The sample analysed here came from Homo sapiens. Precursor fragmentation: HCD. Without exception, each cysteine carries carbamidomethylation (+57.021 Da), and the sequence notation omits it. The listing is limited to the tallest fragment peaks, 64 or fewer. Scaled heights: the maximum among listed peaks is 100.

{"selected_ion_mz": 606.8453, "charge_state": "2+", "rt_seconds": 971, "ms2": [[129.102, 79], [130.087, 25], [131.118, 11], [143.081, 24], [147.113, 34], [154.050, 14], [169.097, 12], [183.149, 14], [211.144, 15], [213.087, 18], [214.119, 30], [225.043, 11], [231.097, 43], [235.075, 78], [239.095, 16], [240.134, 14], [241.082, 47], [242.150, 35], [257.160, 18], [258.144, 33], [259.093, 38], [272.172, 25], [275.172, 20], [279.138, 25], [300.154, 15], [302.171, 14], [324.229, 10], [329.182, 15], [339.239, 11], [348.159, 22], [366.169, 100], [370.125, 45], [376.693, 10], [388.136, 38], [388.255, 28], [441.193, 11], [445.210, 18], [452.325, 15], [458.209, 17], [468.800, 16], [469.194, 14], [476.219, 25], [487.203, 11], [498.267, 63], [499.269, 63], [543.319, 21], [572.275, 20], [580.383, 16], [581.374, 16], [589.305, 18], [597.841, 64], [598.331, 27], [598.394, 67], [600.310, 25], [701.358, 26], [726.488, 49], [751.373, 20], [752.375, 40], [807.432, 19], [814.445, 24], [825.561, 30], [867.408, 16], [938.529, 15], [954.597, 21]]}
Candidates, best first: {"EEEVKPILQK": "99%"}
Modifications: none; Error: -0.1 ppm; Share of listed intensity explained: 50%; Bonds covered: 7 of 9; Source protein: Tetratricopeptide repeat protein 5 (TTC5, Q8N0Z6); Position in protein: 6-15; Precursor neutral mass: 1211.676 Da
Identified fragments: 129.102 is y1-18 | 598.394 is y5 | 597.841 is parent-18^2 | 726.488 is y6 | 241.082 is b2-18 | 370.125 is b3-18 | 231.097 is a2 | 259.093 is b2 | 388.136 is b3 | 242.150 is internal LQ | 147.113 is y1 | 258.144 is y2-17 | 825.561 is y7 | 388.255 is y3 | 598.331 is parent-17^2 | 130.087 is y1-17 | 954.597 is y8 | 275.172 is y2 | 807.432 is b7-18 | 257.160 is y2-18 | 468.800 is y8-18^2 | 938.529 is b8 | 452.325 is internal KPIL | 211.144 is internal PI | 469.194 is b4-18 | 183.149 is internal PI-28 | 487.203 is b4 | 339.239 is internal KPI | 324.229 is internal PIL